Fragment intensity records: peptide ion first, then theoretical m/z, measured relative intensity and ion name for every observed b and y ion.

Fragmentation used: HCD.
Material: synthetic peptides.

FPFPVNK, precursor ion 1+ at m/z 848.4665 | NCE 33
147.113	2	y1
245.128	30	b2
261.156	37	y2
360.224	6	y3
392.197	12	b3
457.277	100	y4
489.250	8	b4
588.318	8	b5
604.345	15	y5
701.398	13	y6
702.361	3	b6

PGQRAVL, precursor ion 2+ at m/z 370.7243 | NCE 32
132.102	8	y1
155.081	5	b2
220.124	6	b4++
231.170	2	y2
255.643	19	b5++
305.177	5	b6++
439.241	4	b4
458.309	4	y4
510.278	12	b5
586.367	13	y5
609.347	8	b6
643.389	100	y6

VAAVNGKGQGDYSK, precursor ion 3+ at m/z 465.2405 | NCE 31
147.113	21	y1
171.113	100	b2
199.108	2	y3++
234.145	30	y2
242.150	31	b3
341.218	1	b4
397.208	38	y3
441.719	7	y8++
470.230	20	y9++
512.235	4	y4
527.252	91	y10++
569.257	21	y5
576.786	49	y11++
612.304	93	y12++
647.823	78	y13++
697.315	7	y6
754.337	91	y7
882.432	14	y8
939.453	36	y9
1053.496	35	y10
1152.564	4	y11

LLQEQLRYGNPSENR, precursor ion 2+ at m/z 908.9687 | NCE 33
175.119	60	y1
227.175	15	b2
289.162	100	y2
355.234	18	b3
484.277	6	b4
602.289	50	y5
603.305	17	y10++
612.335	5	b5
667.334	53	y11++
716.332	7	y6
731.855	6	y12++
773.354	31	y7
795.885	16	y13++
881.520	28	b7
936.417	62	y8
1215.648	46	b10
1528.775	27	b13

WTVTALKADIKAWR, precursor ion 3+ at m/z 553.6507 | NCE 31
175.119	25	y1
288.134	21	b2
337.211	44	y5++
361.198	4	y2
430.243	11	y7++
432.235	32	y3
494.290	13	y8++
550.832	19	y9++
560.330	22	y4
586.351	26	y10++
636.875	74	y11++
673.414	15	y5
686.409	100	y12++
736.933	67	y13++
742.917	6	b13++
788.441	17	y6
859.478	26	y7
986.531	9	b9
987.573	12	y8

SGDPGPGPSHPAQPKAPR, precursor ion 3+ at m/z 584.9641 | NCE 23
260.088	36	b3
414.162	36	b5
432.756	18	y8++
568.357	9	y5
593.328	18	y11++
670.365	100	y13++
698.876	45	y14++
747.402	82	y15++

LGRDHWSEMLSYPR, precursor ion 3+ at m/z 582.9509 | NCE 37
171.113	4	b2
175.119	35	y1
272.172	31	y2
290.154	10	b5++
327.214	6	b3
383.193	25	b6++
383.699	11	y6++
426.709	31	b7++
435.235	15	y3
442.241	37	b4
491.230	39	b8++
491.737	17	y8++
522.267	81	y4
556.751	7	b9++
579.300	100	b5
635.351	67	y5
765.379	8	b6
766.392	48	y6
817.381	4	y13++
895.434	32	y7
981.454	12	b8
982.466	57	y8
1112.494	4	b9
1168.546	7	y9

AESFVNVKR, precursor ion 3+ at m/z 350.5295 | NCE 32
175.119	40	y1
201.087	14	b2
258.666	8	y4++
303.214	19	y2
308.200	13	y5++
381.735	8	y6++
402.282	24	y3
425.251	5	y7++
516.325	100	y4
615.394	90	y5
762.462	9	y6
849.494	3	y7

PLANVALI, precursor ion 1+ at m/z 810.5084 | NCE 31
211.144	48	b2
282.181	58	b3
396.224	100	b4
495.293	70	b5
566.330	53	b6
679.414	32	b7

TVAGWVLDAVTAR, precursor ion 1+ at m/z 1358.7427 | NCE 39
175.119	36	y1
201.123	10	b2
246.156	8	y2
272.160	8	b3
329.182	12	b4
347.204	7	y3
446.272	6	y4
515.261	12	b5
517.309	100	y5
614.330	9	b6
632.336	6	y6
745.420	3	y7
842.441	2	b8
913.478	3	b9